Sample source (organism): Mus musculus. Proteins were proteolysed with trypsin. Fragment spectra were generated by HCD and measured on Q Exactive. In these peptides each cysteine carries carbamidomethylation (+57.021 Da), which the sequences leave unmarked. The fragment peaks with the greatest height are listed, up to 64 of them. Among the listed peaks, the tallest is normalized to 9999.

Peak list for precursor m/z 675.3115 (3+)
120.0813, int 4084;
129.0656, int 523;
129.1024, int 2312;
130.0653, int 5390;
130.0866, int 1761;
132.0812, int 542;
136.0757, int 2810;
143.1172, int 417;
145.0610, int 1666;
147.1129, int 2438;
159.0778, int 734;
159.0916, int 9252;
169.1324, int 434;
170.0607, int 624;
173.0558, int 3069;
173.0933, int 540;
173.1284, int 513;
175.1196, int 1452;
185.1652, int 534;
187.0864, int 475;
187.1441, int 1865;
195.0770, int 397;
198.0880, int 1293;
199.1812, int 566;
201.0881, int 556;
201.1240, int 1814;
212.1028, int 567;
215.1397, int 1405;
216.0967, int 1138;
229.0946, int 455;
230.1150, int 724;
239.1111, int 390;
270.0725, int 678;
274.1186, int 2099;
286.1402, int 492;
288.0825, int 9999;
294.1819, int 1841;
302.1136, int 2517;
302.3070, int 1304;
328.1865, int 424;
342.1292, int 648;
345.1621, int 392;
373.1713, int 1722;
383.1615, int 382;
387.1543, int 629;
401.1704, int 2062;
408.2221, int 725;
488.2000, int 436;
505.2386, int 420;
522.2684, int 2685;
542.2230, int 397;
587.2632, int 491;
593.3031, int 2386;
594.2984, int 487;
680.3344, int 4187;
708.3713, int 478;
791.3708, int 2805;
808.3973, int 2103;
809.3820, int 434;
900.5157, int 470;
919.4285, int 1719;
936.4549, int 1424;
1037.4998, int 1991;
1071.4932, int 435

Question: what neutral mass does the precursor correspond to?
Neutral mass = 3 × (m/z − 1.00728) = 2022.913 Da.

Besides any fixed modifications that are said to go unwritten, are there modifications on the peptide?
No, nothing to report.

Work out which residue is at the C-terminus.
K, that is, lysine.

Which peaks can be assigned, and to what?
b3 288.0825; imm W 159.0916; y6 680.3344; imm F 120.0813; b2 173.0558; y7-NH3 791.3708; y4 522.2684; internal DW 302.1136; y1 147.1129; y5 593.3031; y1-H2O 129.1024; y7 808.3973; internal DW-CO 274.1186; b4 401.1704; y9 1037.4998; y2 294.1819; y1-NH3 130.0866; a4 373.1713; y8-NH3 919.4285; a2 145.0610; y8 936.4549; internal QS-H2O 198.0880; internal QS 216.0967; internal SA 159.0778; y3 408.2221; internal TQ 230.1150; b3-H2O 270.0725; internal TQ-H2O 212.1028; internal GDL 286.1402; internal VDWW 587.2632; internal NN 229.0946; internal DLV 328.1865; y4-NH3 505.2386; b4-H2O 383.1615

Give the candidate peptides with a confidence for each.
DGDLVDWWTQQSANNFK
Posterior probability: 99%
Other contenders: n/a